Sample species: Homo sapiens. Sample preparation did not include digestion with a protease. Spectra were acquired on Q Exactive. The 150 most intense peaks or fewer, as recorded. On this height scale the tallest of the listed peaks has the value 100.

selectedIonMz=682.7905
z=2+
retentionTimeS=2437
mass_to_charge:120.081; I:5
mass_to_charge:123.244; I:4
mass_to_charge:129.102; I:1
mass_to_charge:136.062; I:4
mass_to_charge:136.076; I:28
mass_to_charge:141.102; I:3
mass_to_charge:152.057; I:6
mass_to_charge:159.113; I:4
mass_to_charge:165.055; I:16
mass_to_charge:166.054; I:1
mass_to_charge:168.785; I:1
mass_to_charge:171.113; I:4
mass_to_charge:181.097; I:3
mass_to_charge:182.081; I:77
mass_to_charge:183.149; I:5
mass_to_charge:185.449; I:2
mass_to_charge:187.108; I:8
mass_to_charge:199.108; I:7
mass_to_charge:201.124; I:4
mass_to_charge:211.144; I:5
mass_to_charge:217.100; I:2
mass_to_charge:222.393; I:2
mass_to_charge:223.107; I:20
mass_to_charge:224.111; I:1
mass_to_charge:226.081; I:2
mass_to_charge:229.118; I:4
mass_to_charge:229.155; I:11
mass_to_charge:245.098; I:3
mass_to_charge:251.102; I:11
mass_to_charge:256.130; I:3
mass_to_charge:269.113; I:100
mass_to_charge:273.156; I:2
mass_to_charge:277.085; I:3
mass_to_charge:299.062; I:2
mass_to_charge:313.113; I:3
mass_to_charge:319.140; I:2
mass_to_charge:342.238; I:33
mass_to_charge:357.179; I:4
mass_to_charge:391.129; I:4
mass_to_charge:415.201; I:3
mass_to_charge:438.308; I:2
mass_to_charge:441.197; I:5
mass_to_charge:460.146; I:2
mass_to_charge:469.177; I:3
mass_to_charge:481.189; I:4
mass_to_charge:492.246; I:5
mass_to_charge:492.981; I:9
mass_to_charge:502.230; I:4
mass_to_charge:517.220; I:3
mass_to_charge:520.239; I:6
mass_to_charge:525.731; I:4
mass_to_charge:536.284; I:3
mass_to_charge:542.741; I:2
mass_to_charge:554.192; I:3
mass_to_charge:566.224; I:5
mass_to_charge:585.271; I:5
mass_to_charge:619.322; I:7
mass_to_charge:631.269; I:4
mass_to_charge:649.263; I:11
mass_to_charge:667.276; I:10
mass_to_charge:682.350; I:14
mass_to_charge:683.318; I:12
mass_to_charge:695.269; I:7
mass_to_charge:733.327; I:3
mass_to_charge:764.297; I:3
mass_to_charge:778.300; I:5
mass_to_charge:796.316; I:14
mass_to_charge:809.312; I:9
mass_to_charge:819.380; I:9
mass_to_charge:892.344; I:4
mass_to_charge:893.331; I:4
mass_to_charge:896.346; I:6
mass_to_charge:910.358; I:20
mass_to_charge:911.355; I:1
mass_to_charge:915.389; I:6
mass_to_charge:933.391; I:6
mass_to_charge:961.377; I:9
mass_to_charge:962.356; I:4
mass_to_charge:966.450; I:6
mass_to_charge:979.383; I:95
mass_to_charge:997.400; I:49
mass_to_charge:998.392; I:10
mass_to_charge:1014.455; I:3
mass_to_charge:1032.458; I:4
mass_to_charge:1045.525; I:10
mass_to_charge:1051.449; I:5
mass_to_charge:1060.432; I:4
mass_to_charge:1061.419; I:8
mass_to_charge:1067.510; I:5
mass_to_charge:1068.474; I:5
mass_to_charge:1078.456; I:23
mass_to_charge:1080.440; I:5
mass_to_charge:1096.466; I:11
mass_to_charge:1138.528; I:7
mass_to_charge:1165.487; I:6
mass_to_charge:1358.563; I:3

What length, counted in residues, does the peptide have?
12 amino acid residues.

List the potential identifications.
1. TPTGYM[Oxidation]ENSVSY (very strong)

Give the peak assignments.
y1 (182.081), y2 (269.113), b2 (199.108), b4 (357.179), b5 (520.239), b6 (667.276), b7 (796.316), b8 (910.358), b9 (997.400), b10 (1096.466), y2-H2O (251.102), b2-H2O (181.097), b5-H2O (502.230), b6-H2O (649.263), b7-H2O (778.300), b8-H2O (892.344), b8-NH3 (893.331), b9-CH4SO (933.391), b9-H2O (979.383), b10-CH4SO (1032.458), b10-H2O (1078.456), b11-H2O (1165.487), a2 (171.113), a5 (492.246), a10 (1068.474), int SV-CO (159.113), int SV (187.108), int PTG (256.130), int M[Oxidation]E (277.085), int M[Oxidation]EN (391.129), int TGYM[Oxidation] (469.177), int YM[Oxidation]EN (554.192), int PTGYM[Oxidation] (566.224), int PTGYM[Oxidation]E (695.269), immonium Y (136.076), b8 13C (911.355)

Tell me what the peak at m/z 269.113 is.
The peak at m/z 269.113 comes from y2, that is, the last 2 residues (SY), charge 1+.

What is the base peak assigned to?
The m/z 269.113 peak is y2, meaning the last 2 residues (SY), charge 1+.